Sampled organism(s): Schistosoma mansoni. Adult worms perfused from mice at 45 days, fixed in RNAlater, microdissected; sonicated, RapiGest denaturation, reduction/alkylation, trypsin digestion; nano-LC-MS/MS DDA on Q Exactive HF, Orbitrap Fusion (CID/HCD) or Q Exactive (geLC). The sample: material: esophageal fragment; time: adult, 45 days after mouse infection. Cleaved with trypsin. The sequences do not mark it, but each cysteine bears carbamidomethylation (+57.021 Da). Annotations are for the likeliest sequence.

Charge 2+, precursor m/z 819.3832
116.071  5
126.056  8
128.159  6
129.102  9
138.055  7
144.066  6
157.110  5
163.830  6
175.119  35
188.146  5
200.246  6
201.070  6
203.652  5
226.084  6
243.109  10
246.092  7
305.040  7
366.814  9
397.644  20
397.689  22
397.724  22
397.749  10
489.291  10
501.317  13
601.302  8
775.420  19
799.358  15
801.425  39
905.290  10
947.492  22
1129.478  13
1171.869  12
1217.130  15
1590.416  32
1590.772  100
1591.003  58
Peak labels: {"157.110": "y1-H2O", "175.119": "y1", "246.092": "b2", "489.291": "y4", "601.302": "y5-NH3", "801.425": "y7-NH3", "947.492": "y8"}
ID: MNQTTDESLEASRR
Reliability: 90%
Mods: none
Molecular formula: C63H108N22O27S
Calculated monoisotopic mass: 1636.7475 Da
Mass error: +2.7 ppm
Neutral mass: 1636.752 Da